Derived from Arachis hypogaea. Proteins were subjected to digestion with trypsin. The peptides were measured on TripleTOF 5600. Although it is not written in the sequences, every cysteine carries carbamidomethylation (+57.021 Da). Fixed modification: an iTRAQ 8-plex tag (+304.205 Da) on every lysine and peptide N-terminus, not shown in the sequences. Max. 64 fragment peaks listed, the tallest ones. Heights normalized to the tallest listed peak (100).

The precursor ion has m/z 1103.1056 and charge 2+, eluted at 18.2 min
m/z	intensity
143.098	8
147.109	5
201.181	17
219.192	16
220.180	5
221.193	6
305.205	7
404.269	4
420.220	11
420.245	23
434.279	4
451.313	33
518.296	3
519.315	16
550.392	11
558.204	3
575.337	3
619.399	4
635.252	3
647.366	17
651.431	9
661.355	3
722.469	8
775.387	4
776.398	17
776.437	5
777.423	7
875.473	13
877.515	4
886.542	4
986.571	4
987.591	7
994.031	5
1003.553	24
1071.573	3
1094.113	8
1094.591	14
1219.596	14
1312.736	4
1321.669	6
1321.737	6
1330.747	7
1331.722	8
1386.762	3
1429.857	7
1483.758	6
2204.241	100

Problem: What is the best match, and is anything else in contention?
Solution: DVQEVQSETYATVK
Conf.: near certain

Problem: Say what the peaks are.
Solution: y_1 +K 451.313; y_2 +V 550.392; y_3 +T 651.431; y_4 +A 722.469; y_6 +TY 986.571; b_1 +D 420.245; b_2 +V 519.315; b_3 +Q 647.366; b_4 +E 776.398; b_5 +V 875.473; b_6 +Q 1003.553; b_8 +SE 1219.596; precursor-H2O++ 1094.113; precursor-NH3++ 1094.591